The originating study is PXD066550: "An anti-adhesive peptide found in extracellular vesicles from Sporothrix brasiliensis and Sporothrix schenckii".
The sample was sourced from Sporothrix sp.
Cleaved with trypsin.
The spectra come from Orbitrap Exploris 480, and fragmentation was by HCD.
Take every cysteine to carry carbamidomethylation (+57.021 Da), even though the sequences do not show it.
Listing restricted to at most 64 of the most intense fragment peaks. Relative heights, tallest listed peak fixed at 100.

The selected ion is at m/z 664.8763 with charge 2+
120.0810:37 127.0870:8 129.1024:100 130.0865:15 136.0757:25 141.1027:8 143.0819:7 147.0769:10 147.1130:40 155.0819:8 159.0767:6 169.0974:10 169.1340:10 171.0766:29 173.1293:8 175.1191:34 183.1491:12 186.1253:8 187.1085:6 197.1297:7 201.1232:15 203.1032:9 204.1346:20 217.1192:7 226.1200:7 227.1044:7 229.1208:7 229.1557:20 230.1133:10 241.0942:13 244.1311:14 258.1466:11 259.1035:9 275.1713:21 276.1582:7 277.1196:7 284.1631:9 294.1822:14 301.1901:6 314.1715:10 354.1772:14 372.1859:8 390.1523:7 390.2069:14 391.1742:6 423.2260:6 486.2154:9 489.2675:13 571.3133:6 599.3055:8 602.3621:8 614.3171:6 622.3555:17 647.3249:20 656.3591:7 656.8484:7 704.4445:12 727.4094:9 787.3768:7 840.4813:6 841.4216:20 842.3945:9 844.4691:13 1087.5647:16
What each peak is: [(147.1130, "y1"), (204.1346, "y2"), (275.1713, "y3"), (489.2675, "y5"), (1087.5647, "y10"), (614.3171, "b5"), (840.4813, "b7"), (129.1024, "y1-H2O"), (130.0865, "y1-NH3"), (186.1253, "y2-H2O"), (187.1085, "y2-NH3"), (258.1466, "y3-NH3"), (372.1859, "y4-H2O"), (656.3591, "p-NH3++")]
Candidates:
1. KLDEQIIVDAGK, high, 99%
Mods: none
Elemental formula: C58H101N15O20
Theoretical neutral mass: 1327.7347 Da
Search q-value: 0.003
From protein: Phosphatase dcr2 (DCR2, A0ABP0BR31)
Location: 530-541